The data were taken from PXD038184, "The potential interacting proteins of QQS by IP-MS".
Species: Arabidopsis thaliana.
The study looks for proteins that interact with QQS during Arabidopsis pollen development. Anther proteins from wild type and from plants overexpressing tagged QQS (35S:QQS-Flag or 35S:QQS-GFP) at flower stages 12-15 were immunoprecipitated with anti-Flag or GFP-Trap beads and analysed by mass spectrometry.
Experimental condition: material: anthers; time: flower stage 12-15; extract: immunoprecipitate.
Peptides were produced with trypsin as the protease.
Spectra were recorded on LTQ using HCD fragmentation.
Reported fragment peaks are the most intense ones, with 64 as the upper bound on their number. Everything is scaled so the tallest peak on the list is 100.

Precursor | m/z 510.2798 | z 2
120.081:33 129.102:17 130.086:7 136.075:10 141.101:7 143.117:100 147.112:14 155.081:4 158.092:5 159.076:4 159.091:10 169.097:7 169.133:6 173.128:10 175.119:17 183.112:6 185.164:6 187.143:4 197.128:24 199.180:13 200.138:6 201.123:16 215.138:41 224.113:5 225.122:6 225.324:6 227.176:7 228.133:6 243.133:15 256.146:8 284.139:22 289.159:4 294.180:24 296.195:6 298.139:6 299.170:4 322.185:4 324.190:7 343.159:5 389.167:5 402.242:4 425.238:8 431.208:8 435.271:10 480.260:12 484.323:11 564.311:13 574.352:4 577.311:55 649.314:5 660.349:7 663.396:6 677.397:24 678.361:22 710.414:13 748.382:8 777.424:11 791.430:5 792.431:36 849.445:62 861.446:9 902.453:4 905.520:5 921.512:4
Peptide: (+57.02)-IGDLELFR
Confidence in the match: 80%
Measured neutral mass: 1018.545 Da
Peak annotations:
* 175.119 = y1
* 322.185 = y2
* 435.271 = y3
* 564.311 = y4
* 677.397 = y5
* 792.431 = y6
* 849.445 = y7
* 228.133 = b2
* 343.159 = b3
* 158.092 = y1-NH3
* 143.117 = a1
* 200.138 = a2
* 120.081 = F immonium
Probable co-eluting peptide: ELVTPWFK, charge 2, m/z 510.28; its peaks: y1 147.112, b2 243.133, y2 294.180, y3 480.260, y4 577.311, y5 678.361, y6 777.424